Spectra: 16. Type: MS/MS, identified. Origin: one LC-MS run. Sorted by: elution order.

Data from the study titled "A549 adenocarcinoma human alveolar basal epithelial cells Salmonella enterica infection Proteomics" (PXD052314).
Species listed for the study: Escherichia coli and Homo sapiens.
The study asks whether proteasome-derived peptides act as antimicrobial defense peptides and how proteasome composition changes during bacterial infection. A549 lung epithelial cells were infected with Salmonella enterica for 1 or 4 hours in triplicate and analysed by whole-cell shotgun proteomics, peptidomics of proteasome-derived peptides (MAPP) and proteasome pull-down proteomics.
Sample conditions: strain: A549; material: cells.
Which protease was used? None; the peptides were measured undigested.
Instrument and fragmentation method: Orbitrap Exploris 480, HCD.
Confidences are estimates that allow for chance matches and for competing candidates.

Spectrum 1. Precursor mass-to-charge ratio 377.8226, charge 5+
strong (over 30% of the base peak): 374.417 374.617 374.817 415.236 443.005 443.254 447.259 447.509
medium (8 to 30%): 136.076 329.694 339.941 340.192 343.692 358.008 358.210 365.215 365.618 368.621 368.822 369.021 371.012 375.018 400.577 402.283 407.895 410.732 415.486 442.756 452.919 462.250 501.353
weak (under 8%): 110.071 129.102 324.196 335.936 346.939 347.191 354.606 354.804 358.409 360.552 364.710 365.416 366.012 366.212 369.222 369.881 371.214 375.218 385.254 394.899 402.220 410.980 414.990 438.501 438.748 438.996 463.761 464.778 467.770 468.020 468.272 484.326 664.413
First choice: RLRMEKRHNYVRKV [good, 90%]
Labelled peaks:
402.283: y3
501.353: y4
664.413: y5
400.577: y9^3+
343.692: b5^2+
324.196: b7^3+
369.881: b8^3+
407.895: b9^3+
462.250: b10^3+
385.254: y3-NH3
484.326: y4-NH3
374.417: precursor-NH3^5+
110.071: immonium H
136.076: immonium Y
374.617: precursor-NH3^5+ isotope
374.817: precursor-NH3^5+ 2nd isotope
375.018: precursor-NH3^5+ 3rd isotope

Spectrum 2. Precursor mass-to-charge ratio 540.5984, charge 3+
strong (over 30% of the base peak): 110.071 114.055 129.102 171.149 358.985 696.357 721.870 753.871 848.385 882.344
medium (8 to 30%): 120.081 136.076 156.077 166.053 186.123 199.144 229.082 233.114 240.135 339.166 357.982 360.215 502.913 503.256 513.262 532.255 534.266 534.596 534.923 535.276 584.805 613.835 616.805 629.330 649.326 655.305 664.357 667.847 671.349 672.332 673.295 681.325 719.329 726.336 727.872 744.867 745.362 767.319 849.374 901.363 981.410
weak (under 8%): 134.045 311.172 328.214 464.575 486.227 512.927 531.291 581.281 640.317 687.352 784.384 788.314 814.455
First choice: [+42.0106]-ADGGSERADGRIVKM[+15.9949] [good, 90%]
Labelled peaks:
166.053: y1
360.215: y6^2+
667.847: y12^2+
696.357: y13^2+
464.575: y13^3+
753.871: y14^2+
502.913: y14^3+
114.055: b1
229.082: b2
901.363: b9
727.872: b14^2+
328.214: y6-CH4SO^2+
664.357: y13-CH4SO^2+
687.352: y13-H2O^2+
721.870: y14-CH4SO^2+
744.867: y14-H2O^2+
745.362: y14-NH3^2+
655.305: b13-NH3^2+
534.596: precursor-H2O^3+
534.923: precursor-NH3^3+

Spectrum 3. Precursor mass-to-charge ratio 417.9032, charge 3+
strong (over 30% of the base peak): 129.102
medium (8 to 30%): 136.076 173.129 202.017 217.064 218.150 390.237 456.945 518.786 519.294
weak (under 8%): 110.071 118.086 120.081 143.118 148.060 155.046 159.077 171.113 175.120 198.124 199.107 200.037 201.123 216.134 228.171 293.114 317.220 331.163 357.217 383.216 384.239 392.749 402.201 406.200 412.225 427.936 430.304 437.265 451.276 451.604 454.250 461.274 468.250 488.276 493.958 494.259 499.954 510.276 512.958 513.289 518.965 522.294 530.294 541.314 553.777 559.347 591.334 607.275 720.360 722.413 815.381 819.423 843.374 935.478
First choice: SKDAKYELVKA [firm, 99%]
Labelled peaks:
218.150: y2
317.220: y3
430.304: y4
559.347: y5
722.413: y6
461.274: y8^2+
518.786: y9^2+
216.134: b2
331.163: b3
402.201: b4
530.294: b5
935.478: b8
468.250: b8^2+
201.123: y2-NH3
510.276: y9-NH3^2+
198.124: b2-H2O
199.107: b2-NH3
412.225: precursor-NH3^3+
406.200: int YEL
136.076: immonium Y

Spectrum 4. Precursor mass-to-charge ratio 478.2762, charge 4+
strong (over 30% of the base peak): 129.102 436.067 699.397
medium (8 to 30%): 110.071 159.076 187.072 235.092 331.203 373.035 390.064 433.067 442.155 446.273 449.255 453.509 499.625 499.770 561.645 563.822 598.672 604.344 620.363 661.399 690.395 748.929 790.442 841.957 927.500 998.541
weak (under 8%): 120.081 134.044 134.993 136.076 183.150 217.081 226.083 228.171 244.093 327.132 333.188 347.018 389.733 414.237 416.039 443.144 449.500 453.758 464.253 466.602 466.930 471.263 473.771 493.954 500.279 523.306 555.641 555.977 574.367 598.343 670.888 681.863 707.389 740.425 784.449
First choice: VKDAVGTLKAHESKLARS [firm, 99%]
Labelled peaks:
333.188: y3
446.273: y4
574.367: y5
661.399: y6
331.203: y6^2+
790.442: y7
927.500: y8
464.253: y8^2+
998.541: y9
499.770: y9^2+
563.822: y10^2+
620.363: y11^2+
670.888: y12^2+
699.397: y13^2+
466.602: y13^3+
748.929: y14^2+
499.625: y14^3+
523.306: y15^3+
841.957: y16^2+
561.645: y16^3+
604.344: y17^3+
453.509: y17^4+
228.171: b2
414.237: b4
784.449: b8
690.395: y13-H2O^2+
740.425: y14-NH3^2+
473.771: precursor-H2O^4+
159.076: int GT
187.072: int DA
217.081: int ES
110.071: immonium H
453.758: y17^4+ isotope

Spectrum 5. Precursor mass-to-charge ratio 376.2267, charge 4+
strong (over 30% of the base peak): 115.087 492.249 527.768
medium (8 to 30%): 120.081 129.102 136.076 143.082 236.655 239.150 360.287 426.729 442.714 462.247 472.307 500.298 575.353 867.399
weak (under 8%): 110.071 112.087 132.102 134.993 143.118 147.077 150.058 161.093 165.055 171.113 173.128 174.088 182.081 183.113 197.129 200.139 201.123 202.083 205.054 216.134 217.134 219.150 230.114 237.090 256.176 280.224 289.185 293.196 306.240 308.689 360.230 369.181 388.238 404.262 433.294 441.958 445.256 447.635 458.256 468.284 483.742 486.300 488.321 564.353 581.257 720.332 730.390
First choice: VRPFLNSISKAKAA [good, 90%]
Labelled peaks:
161.093: y2
289.185: y3
360.230: y4
488.321: y5
575.353: y6
388.238: y8^2+
445.256: y9^2+
468.284: y13^3+
256.176: b2
500.298: b4
143.082: y2-H2O
239.150: b2-NH3
120.081: b2-NH3^2+
472.307: a4
112.087: immonium R-NH3

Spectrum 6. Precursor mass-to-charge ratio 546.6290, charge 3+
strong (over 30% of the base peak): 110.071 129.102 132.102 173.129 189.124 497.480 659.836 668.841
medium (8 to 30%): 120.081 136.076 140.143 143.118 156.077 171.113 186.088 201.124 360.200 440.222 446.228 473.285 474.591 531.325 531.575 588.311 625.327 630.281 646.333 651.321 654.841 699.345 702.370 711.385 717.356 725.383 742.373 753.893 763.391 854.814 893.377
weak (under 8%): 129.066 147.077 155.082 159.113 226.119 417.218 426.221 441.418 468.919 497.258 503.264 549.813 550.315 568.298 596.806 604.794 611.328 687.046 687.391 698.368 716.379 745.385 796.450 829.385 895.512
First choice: KNASNDIVRHGGSLGL [firm, 99%]
Labelled peaks:
132.102: y1
189.124: y2
796.450: y8
895.512: y9
698.368: y14^2+
630.281: b6
568.298: b10^2+
596.806: b11^2+
625.327: b12^2+
668.841: b13^2+
725.383: b14^2+
753.893: b15^2+
171.113: y2-H2O
226.119: b2-NH3
588.311: b11-NH3^2+
659.836: b13-H2O^2+
716.379: b14-H2O^2+
745.385: b15-NH3^2+
110.071: immonium H

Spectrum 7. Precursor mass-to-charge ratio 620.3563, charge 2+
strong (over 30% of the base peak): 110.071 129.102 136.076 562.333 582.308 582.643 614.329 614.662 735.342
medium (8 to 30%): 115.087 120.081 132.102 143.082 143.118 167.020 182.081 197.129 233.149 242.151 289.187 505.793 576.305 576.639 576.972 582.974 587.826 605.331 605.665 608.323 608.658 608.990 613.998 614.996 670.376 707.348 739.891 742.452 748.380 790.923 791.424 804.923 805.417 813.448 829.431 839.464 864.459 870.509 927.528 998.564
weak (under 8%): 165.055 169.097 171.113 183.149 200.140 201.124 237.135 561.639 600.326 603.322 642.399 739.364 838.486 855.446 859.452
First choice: AAVAGGAPSVGIKAA [good, 90%]
Labelled peaks:
289.187: y3
742.452: y8
870.509: y10
927.528: y11
998.564: y12
143.082: b2
242.151: b3
115.087: a2

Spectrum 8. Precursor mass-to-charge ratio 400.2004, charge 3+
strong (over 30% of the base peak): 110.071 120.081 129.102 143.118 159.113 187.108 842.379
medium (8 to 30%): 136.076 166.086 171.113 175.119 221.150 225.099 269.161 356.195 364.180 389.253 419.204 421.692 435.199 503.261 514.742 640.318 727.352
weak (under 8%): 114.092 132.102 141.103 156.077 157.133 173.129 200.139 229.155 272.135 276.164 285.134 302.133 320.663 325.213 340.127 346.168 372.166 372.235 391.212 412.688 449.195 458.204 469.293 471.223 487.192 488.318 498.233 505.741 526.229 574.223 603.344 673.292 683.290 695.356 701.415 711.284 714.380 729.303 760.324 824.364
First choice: AVSVDSHFSHL [firm, 99%]
Labelled peaks:
132.102: y1
269.161: y2
356.195: y3
503.261: y4
640.318: y5
320.663: y5^2+
727.352: y6
364.180: y6^2+
842.379: y7
421.692: y7^2+
471.223: y8^2+
514.742: y9^2+
171.113: b2
114.092: y1-H2O
824.364: y7-H2O
412.688: y7-H2O^2+
505.741: y9-H2O^2+
143.118: a2
159.113: int VS-CO
187.108: int VS
225.099: int SH
285.134: int HF
302.133: int SVD
340.127: int DSH
372.166: int SHF
487.192: int DSHF
110.071: immonium H
120.081: immonium F

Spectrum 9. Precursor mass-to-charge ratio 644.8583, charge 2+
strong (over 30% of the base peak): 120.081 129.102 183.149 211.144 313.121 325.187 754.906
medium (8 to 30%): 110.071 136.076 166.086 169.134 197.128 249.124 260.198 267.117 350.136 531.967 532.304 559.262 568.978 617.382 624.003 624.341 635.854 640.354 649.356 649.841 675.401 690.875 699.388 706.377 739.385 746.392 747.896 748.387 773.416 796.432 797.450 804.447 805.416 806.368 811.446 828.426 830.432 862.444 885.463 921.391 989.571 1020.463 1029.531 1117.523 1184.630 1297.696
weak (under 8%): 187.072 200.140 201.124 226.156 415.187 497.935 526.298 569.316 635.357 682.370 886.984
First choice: ADLDAKSGASLKL [good, 90%]
Labelled peaks:
260.198: y2
675.401: y7
989.571: y10
187.072: b2
415.187: b4
1029.531: b11
635.854: precursor-H2O^2+

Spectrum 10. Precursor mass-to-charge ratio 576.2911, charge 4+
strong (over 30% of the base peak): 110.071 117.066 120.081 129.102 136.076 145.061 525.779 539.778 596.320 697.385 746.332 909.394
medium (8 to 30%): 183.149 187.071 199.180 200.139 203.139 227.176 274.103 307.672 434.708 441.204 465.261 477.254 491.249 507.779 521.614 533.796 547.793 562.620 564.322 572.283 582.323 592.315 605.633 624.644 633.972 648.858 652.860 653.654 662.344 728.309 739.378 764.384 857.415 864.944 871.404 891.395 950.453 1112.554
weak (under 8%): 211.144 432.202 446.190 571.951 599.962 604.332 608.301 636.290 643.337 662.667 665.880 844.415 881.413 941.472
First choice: SGETAKGDYPLEAVRM[+15.9949]QHLIA [firm, 99%]
Labelled peaks:
203.139: y2
592.315: y10^2+
648.858: y11^2+
697.385: y12^2+
465.261: y12^3+
864.944: y15^2+
643.337: y17^3+
145.061: b2
274.103: b3
446.190: b5
746.332: b8
909.394: b9
117.066: a2
183.149: int PL-CO
187.071: int GE
199.180: int LI-CO
200.139: int AK
211.144: int PL
227.176: int LI
432.202: int RM[+15.9949]Q
110.071: immonium H
136.076: immonium Y

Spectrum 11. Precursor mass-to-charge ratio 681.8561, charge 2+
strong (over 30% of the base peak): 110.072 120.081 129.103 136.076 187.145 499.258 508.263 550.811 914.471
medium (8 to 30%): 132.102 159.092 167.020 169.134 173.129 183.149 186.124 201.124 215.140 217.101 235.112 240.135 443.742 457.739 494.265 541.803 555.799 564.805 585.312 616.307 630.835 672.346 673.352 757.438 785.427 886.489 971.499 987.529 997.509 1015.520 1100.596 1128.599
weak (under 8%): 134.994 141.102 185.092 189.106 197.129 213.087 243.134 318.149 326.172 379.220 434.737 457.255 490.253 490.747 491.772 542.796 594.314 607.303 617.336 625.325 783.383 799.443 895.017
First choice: DRGKQSLETICL [firm, 99%]
Labelled peaks:
132.102: y1
235.112: y2
457.255: b4
585.312: b5
672.346: b6
785.427: b7
914.471: b8
457.739: b8^2+
1015.520: b9
508.263: b9^2+
1128.599: b10
564.805: b10^2+
616.307: b11^2+
217.101: y2-H2O
997.509: b9-H2O
499.258: b9-H2O^2+
555.799: b10-H2O^2+
607.303: b11-H2O^2+
757.438: a7
987.529: a9
673.352: precursor-NH3^2+
318.149: int TIC

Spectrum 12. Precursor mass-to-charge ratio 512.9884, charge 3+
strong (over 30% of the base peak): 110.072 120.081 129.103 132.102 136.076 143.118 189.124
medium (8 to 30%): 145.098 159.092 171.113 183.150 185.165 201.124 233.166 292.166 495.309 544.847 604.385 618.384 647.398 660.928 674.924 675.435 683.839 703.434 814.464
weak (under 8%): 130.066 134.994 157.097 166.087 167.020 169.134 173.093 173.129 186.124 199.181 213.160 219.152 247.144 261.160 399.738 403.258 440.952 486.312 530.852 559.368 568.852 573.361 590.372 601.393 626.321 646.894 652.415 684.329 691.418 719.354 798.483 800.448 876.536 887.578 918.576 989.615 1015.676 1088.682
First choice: GLYKKTGKLVFLGL [firm, 99%]
Labelled peaks:
132.102: y1
189.124: y2
171.113: b2
590.372: b5
691.418: b6
876.536: b8
989.615: b9
495.309: b9^2+
1088.682: b10
544.847: b10^2+
618.384: b11^2+
674.924: b12^2+
703.434: b13^2+
486.312: b9-H2O^2+
143.118: a2
185.165: int LV-CO
186.124: int GK
213.160: int LV
233.166: int FL-CO
247.144: int VF
261.160: int FL
292.166: int YK
120.081: immonium F
136.076: immonium Y

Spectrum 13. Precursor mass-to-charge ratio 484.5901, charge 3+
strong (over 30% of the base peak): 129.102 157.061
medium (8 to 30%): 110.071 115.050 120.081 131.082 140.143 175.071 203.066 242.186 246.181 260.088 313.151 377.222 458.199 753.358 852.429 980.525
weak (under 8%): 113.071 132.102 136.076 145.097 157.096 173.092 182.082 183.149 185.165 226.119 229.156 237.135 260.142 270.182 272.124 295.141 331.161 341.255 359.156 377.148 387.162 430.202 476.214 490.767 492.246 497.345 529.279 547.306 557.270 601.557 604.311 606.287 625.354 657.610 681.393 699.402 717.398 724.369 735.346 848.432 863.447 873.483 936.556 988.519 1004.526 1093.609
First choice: SDGVIKVFNDMKV [firm, 99%]
Labelled peaks:
246.181: y2
377.222: y3
492.246: y4
606.287: y5
753.358: y6
852.429: y7
980.525: y8
490.767: y8^2+
1093.609: y9
547.306: y9^2+
625.354: y11^2+
203.066: b2
260.088: b3
359.156: b4
699.402: b7
229.156: y2-NH3
735.346: y6-H2O
681.393: b7-H2O
175.071: a2
331.161: a4
270.182: int GVI
272.124: int DGV
341.255: int VIK
377.148: int FND
476.214: int VFND
120.081: immonium F

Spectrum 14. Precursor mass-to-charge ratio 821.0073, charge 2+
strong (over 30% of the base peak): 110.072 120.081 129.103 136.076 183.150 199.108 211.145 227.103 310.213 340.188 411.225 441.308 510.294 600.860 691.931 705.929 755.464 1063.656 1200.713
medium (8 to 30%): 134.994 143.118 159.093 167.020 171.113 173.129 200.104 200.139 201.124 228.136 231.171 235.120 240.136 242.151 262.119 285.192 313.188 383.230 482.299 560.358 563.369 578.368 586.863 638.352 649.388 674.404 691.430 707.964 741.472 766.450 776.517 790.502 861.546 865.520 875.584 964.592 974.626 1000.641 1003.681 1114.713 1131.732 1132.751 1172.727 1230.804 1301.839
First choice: PELAVQKVVVHPLVL [firm, 99%]
Labelled peaks:
231.171: y2
441.308: y4
578.368: y5
776.517: y7
875.584: y8
1003.681: y9
1131.732: y10
1230.804: y11
1301.839: y12
707.964: y13^2+
227.103: b2
340.188: b3
411.225: b4
510.294: b5
638.352: b6
766.450: b7
865.520: b8
964.592: b9
1063.656: b10
1200.713: b11
600.860: b11^2+
649.388: b12^2+
705.929: b13^2+
755.464: b14^2+
1114.713: y10-NH3
199.108: a2
383.230: a4
482.299: a5
1172.727: a11
143.118: int AV-CO
171.113: int AV
183.150: int PL-CO
200.139: int VQ-CO
211.145: int PL
228.136: int VQ
235.120: int HP
310.213: int PLV
110.072: immonium H

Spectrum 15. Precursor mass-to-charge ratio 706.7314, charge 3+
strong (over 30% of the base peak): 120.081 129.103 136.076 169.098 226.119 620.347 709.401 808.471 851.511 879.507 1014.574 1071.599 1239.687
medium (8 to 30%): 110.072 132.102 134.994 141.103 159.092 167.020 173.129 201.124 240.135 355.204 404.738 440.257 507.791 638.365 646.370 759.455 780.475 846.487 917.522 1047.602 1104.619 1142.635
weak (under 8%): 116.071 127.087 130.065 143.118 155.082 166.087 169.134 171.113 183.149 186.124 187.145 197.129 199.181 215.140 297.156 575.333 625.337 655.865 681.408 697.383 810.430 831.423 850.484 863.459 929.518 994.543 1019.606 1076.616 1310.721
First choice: ARELPAAVAPAGPASLARWTL [firm, 99%]
Labelled peaks:
132.102: y1
575.333: y4
646.370: y5
759.455: y6
846.487: y7
917.522: y8
1014.574: y9
507.791: y9^2+
1071.599: y10
1142.635: y11
1239.687: y12
620.347: y12^2+
1310.721: y13
655.865: y13^2+
638.365: b6
709.401: b7
355.204: b7^2+
808.471: b8
404.738: b8^2+
879.507: b9
440.257: b9^2+
1047.602: b11
1104.619: b12
850.484: b18^2+
215.140: y2-H2O
681.408: a7
780.475: a8
851.511: a9
1019.606: a11
127.087: int GP-CO
141.103: int PA-CO
143.118: int AV-CO
155.082: int GP
169.098: int PA
171.113: int AV
173.129: int SL-CO
201.124: int SL
226.119: int PAG
240.135: int PAA
297.156: int APAG
159.092: immonium W

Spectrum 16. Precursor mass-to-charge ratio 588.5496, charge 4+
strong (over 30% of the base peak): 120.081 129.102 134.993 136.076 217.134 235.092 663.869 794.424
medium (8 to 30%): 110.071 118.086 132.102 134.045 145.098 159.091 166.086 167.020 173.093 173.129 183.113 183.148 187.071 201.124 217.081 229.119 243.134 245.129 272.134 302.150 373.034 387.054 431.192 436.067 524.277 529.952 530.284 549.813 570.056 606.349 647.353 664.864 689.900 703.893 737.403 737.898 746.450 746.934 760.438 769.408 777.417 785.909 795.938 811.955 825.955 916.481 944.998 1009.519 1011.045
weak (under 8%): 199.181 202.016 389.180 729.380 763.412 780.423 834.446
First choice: RDSRGKVWLIDFNPFGEVTD [firm, 99%]
Labelled peaks:
134.045: y1
235.092: y2
272.134: b2
549.813: b9^2+
606.349: b10^2+
663.869: b11^2+
737.403: b12^2+
794.424: b13^2+
529.952: b13^3+
916.481: b15^2+
944.998: b16^2+
1009.519: b17^2+
217.081: y2-H2O
785.909: b13-NH3^2+
834.446: b14-NH3^2+
302.150: int PFG
431.192: int PFGE
120.081: immonium F
159.091: immonium W
530.284: b13^3+ isotope
737.898: b12^2+ isotope